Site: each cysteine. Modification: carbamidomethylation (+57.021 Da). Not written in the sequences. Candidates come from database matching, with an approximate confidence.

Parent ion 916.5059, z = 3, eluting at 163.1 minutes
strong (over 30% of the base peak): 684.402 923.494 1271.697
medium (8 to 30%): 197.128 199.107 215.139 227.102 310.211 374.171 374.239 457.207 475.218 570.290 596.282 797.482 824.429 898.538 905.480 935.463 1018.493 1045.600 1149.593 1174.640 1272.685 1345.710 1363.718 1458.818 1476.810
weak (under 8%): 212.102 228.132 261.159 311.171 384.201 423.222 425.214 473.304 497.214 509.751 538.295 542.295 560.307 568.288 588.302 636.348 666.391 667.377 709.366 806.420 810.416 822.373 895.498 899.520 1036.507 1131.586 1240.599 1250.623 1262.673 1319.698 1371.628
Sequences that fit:
- LTLPDFHVPEITIPEFTIPNVNLK, 99%
PTMs: none
Chemical formula: C130H203N29O36
Calculated monoisotopic mass: 2746.4946 Da
Error: +0.5 ppm
Matched intensity: 81%
Neutral mass: 2746.496 Da
Order taken from the database: L1-T2, L3-H7, P9-E10, P19-N20, N22-K24
Assigned peaks: 197.13 is b2-H2O+; 199.11 is int(PE-CO); 212.10 is int(PN); 215.14 is b2+; 227.10 is int(PE); 228.13 is int(NL); 310.21 is b3-H2O+; 311.17 is int(PNV); 374.17 is int(PEF); 374.24 is y3+; 384.20 is int(FHV); 425.21 is int(PNVN); 473.30 is y4+; 475.22 is int(PEFT); 497.21 is int(PDFH); 538.30 is int(PNVNL); 588.30 is int(PEFTI); 596.28 is int(PDFHV); 636.35 is y11++; 667.38 is y6-NH3+; 684.40 is y6+; 797.48 is y7+; 806.42 is b7-H2O+; 824.43 is b7+; 895.50 is a8+; 898.54 is y8+; 905.48 is b8-H2O+; 923.49 is b8+; 1045.60 is y9+; 1131.59 is b10-H2O+; 1149.59 is b10+; 1174.64 is y10+; 1262.67 is b11+; 1271.70 is y11+; 1345.71 is b12-H2O+; 1363.72 is b12+; 1476.81 is b13+

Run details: Digested with trypsin. Source instrument: Q Exactive Plus.